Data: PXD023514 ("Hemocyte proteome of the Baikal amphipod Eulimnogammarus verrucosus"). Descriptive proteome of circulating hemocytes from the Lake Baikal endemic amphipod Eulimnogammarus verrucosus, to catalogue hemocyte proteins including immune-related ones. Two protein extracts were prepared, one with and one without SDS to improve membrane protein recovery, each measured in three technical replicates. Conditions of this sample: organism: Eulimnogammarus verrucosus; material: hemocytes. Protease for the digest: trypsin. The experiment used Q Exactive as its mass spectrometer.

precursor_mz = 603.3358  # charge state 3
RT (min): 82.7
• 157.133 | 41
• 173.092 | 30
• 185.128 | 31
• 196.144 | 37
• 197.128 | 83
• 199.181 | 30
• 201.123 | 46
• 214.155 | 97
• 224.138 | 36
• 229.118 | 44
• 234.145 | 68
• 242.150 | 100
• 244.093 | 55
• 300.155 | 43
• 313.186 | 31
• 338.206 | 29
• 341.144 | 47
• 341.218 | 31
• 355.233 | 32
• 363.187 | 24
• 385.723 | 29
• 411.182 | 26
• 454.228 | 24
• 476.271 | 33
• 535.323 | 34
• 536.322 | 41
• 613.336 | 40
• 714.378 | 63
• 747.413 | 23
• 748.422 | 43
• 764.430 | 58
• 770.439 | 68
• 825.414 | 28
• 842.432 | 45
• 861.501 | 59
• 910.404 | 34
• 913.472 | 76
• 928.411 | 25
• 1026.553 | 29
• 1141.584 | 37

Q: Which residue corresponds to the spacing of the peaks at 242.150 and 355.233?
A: With a residue mass of 113.084, leucine or isoleucine (L/I) matches the gap of 113.083.

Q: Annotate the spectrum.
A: [(242.150, "b2"), (214.155, "a2"), (913.472, "y8"), (234.145, "y2"), (714.378, "y6"), (764.430, "b7-H2O"), (201.123, "internal LD-CO"), (842.432, "y7"), (229.118, "internal LD"), (300.155, "internal ALD"), (536.322, "b5-H2O"), (157.133, "internal AL-CO"), (1141.584, "y10"), (224.138, "b2-H2O"), (476.271, "y4"), (355.233, "b3"), (185.128, "internal AL"), (313.186, "internal LQA"), (173.092, "y3-H2O(2+)"), (1026.553, "y9"), (338.206, "b3-NH3"), (825.414, "y7-NH3"), (363.187, "y3")]

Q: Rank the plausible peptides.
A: QLLQALDLAQTHLESK [firm]

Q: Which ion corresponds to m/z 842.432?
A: The ion observed at m/z 842.432 is y7. It represents the last 7 residues (QTHLESK), charge 1+.

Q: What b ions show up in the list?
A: b2 and b3.